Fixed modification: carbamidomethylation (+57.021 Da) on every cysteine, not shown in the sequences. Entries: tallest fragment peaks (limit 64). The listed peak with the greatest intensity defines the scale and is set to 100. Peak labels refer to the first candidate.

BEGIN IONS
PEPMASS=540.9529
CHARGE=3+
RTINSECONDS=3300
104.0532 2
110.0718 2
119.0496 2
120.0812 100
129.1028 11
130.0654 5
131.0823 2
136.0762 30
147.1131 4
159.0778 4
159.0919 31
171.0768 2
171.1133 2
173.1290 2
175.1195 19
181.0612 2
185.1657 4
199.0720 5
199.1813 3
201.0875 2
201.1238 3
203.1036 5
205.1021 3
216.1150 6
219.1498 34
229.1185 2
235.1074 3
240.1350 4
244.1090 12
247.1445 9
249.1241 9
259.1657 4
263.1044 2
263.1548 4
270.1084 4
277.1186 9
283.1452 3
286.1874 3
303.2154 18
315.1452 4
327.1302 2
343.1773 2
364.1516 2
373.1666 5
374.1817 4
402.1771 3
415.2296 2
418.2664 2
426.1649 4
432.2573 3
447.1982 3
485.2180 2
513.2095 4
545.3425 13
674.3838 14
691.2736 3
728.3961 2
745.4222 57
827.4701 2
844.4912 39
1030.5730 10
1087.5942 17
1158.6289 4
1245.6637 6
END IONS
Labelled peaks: 175.12 = y1+, 303.22 = y2+, 432.26 = y3+, 545.34 = y4+, 674.38 = y5+, 745.42 = y6+, 844.49 = y7+, 1030.57 = y8+, 1087.59 = y9+, 1158.63 = y10+, 1245.66 = y11+, 247.14 = b2+, 286.19 = y2-NH3+, 415.23 = y3-NH3+, 728.40 = y6-NH3+, 827.47 = y7-NH3+, 219.15 = a2+, 131.08 = int(SA-CO), 159.08 = int(SA), 171.11 = int(VA), 201.09 = int(AE), 216.12 = int(GW-CO), 244.11 = int(GW), 249.12 = int(FE-CO), 277.12 = int(FE), 315.15 = int(AGW), 343.18 = int(GWV), 364.15 = int(FES), 402.18 = int(SAGW), 120.08 = imm F, 159.09 = imm W
Interpretation: VFESAGWVAELEKR, probability 0.99
Formula: C74H113N19O22
Calculated monoisotopic mass: 1619.8308 Da
Precursor mass error: +3.8 ppm
Matched intensity: 76%
Observed mass: 1619.837 Da
Order taken from the database: V1-F2

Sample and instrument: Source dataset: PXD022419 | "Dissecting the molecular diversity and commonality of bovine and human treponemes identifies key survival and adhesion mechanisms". Sample conditions: material: cell pellet. Cleaved with trypsin. The data come from Q Exactive.